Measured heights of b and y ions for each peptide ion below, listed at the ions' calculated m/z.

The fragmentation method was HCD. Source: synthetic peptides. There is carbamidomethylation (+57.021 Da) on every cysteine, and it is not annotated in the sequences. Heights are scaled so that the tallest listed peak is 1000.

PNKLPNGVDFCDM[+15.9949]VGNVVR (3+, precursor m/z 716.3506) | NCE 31
1357.620 ... 10 "b12"
1327.577 ... 130 "y11"
1212.550 ... 80 "y10"
1082.563 ... 40 "b10"
1065.482 ... 210 "y9"
968.474 ... 30 "y17^2+"
935.495 ... 90 "b9"
905.451 ... 320 "y8"
904.427 ... 30 "y16^2+"
847.885 ... 160 "y15^2+"
820.468 ... 90 "b8"
790.424 ... 190 "y7"
752.832 ... 40 "b13^2+"
721.399 ... 30 "b7"
679.314 ... 160 "b12^2+"
664.378 ... 50 "b6"
643.389 ... 470 "y6"
621.800 ... 10 "b11^2+"
606.779 ... 60 "y10^2+"
544.320 ... 1000 "y5"
541.785 ... 30 "b10^2+"
533.244 ... 90 "y9^2+"
487.299 ... 110 "y4"
468.251 ... 210 "b9^2+"
453.282 ... 490 "b4"
410.737 ... 30 "b8^2+"
395.716 ... 20 "y7^2+"
373.256 ... 70 "y3"
361.203 ... 10 "b7^2+"
340.198 ... 310 "b3"
274.187 ... 140 "y2"
212.103 ... 300 "b2"
175.119 ... 220 "y1"

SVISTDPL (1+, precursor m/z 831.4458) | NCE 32
645.345 ... 30 "y6"
603.298 ... 60 "b6"
387.224 ... 110 "b4"
344.182 ... 160 "y3"
300.192 ... 350 "b3"
229.155 ... 1000 "y2"
187.108 ... 470 "b2"

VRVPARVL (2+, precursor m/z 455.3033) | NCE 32
654.430 ... 820 "y6"
555.361 ... 1000 "y5"
523.335 ... 150 "b5"
458.309 ... 50 "y4"
405.769 ... 110 "y7^2+"
389.756 ... 120 "b7^2+"
355.245 ... 160 "b3"
340.222 ... 700 "b6^2+"
278.184 ... 110 "y5^2+"
256.177 ... 250 "b2"
231.170 ... 110 "y2"
132.102 ... 220 "y1"

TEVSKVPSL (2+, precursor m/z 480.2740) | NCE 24
858.493 ... 30 "y8"
828.446 ... 60 "b8"
741.414 ... 20 "b7"
729.451 ... 990 "y7"
644.361 ... 140 "b6"
630.382 ... 460 "y6"
545.293 ... 20 "b5"
543.350 ... 60 "y5"
429.750 ... 20 "y8^2+"
417.198 ... 20 "b4"
414.727 ... 30 "b8^2+"
371.211 ... 10 "b7^2+"
365.229 ... 40 "y7^2+"
330.166 ... 130 "b3"
316.187 ... 290 "y3"
231.098 ... 1000 "b2"
219.134 ... 30 "y2"
132.102 ... 50 "y1"

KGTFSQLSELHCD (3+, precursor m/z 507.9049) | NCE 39
873.377 ... 80 "y7"
762.414 ... 60 "b7"
760.293 ... 450 "y6"
673.261 ... 140 "y5"
649.330 ... 430 "b6"
544.218 ... 320 "y4"
521.272 ... 270 "b5"
434.240 ... 350 "b4"
431.134 ... 1000 "y3"
294.075 ... 480 "y2"
287.171 ... 130 "b3"
186.124 ... 110 "b2"
134.045 ... 260 "y1"

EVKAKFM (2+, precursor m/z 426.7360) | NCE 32
723.422 ... 40 "y6"
703.414 ... 280 "b6"
624.354 ... 690 "y5"
556.345 ... 120 "b5"
496.259 ... 430 "y4"
428.250 ... 150 "b4"
425.222 ... 310 "y3"
362.215 ... 150 "y6^2+"
357.213 ... 50 "b3"
352.211 ... 270 "b6^2+"
312.681 ... 250 "y5^2+"
297.127 ... 510 "y2"
229.118 ... 80 "b2"
150.058 ... 1000 "y1"

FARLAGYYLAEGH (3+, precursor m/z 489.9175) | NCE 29
1055.567 ... 20 "b9"
942.483 ... 550 "b8"
779.420 ... 930 "b7"
689.325 ... 180 "y6"
660.838 ... 30 "y12^2+"
625.320 ... 10 "y11^2+"
616.357 ... 310 "b6"
559.335 ... 50 "b5"
526.262 ... 570 "y5"
488.298 ... 10 "b4"
471.745 ... 30 "b8^2+"
413.178 ... 1000 "y4"
390.214 ... 60 "b7^2+"
375.214 ... 40 "b3"
345.166 ... 60 "y6^2+"
342.141 ... 240 "y3"
263.635 ... 90 "y5^2+"
219.113 ... 10 "b2"
213.098 ... 430 "y2"
156.077 ... 380 "y1"

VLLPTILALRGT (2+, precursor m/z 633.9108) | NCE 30
1167.746 ... 10 "y11"
1054.662 ... 130 "y10"
941.578 ... 1000 "y9"
844.525 ... 150 "y8"
743.477 ... 160 "y7"
637.428 ... 10 "b6"
630.393 ... 290 "y6"
527.835 ... 170 "y10^2+"
524.344 ... 20 "b5"
517.309 ... 180 "y5"
471.293 ... 700 "y9^2+"
446.272 ... 60 "y4"
333.188 ... 40 "y3"
326.244 ... 110 "b3"
213.160 ... 900 "b2"

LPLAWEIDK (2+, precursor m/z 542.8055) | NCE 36
971.520 ... 180 "y8"
874.467 ... 610 "y7"
761.383 ... 1000 "y6"
710.387 ... 80 "b6"
690.346 ... 400 "y5"
504.266 ... 240 "y4"
486.263 ... 520 "y8^2+"
395.265 ... 50 "b4"
375.224 ... 350 "y3"
324.228 ... 40 "b3"
262.140 ... 320 "y2"
211.144 ... 620 "b2"
147.113 ... 190 "y1"

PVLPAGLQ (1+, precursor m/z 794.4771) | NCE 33
648.408 ... 80 "b7"
598.356 ... 190 "y6"
535.324 ... 120 "b6"
485.272 ... 1000 "y5"
478.302 ... 40 "b5"
407.265 ... 60 "b4"
388.219 ... 50 "y4"
317.182 ... 80 "y3"
310.213 ... 140 "b3"
260.160 ... 70 "y2"
197.128 ... 290 "b2"
147.076 ... 160 "y1"

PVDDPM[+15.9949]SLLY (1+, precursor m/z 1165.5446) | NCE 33
984.471 ... 170 "b9"
871.387 ... 350 "b8"
758.303 ... 340 "b7"
739.370 ... 400 "y6"
671.271 ... 230 "b6"
524.235 ... 120 "b5"
427.182 ... 1000 "b4"
312.155 ... 130 "b3"
197.128 ... 80 "b2"

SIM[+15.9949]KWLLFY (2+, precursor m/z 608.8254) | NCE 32
1035.570 ... 80 "b8"
1016.527 ... 190 "y7"
888.501 ... 630 "b7"
869.492 ... 100 "y6"
775.417 ... 630 "b6"
662.333 ... 280 "b5"
476.254 ... 110 "b4"
442.234 ... 60 "y3"
388.212 ... 100 "b6^2+"
348.159 ... 190 "b3"
329.150 ... 1000 "y2"
201.123 ... 270 "b2"
182.081 ... 980 "y1"

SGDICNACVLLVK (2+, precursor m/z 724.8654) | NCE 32
1304.670 ... 10 "y11"
1189.643 ... 40 "y10"
1090.466 ... 30 "b10"
1076.559 ... 720 "y9"
977.382 ... 30 "b9"
916.528 ... 400 "y8"
878.313 ... 20 "b8"
802.486 ... 260 "y7"
731.448 ... 210 "y6"
718.282 ... 100 "b7"
647.245 ... 10 "b6"
595.325 ... 20 "y10^2+"
571.418 ... 80 "y5"
538.783 ... 80 "y9^2+"
533.202 ... 50 "b5"
472.349 ... 190 "y4"
373.172 ... 120 "b4"
359.265 ... 190 "y3"
260.088 ... 1000 "b3"
246.181 ... 190 "y2"
147.113 ... 250 "y1"
145.061 ... 100 "b2"

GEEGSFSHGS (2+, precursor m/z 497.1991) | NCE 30
807.327 ... 660 "y8"
678.284 ... 800 "y7"
621.263 ... 200 "y6"
534.231 ... 300 "y5"
387.162 ... 430 "y4"
316.114 ... 70 "b3"
311.135 ... 110 "y6^2+"
300.130 ... 330 "y3"
267.619 ... 50 "y5^2+"
187.071 ... 1000 "b2"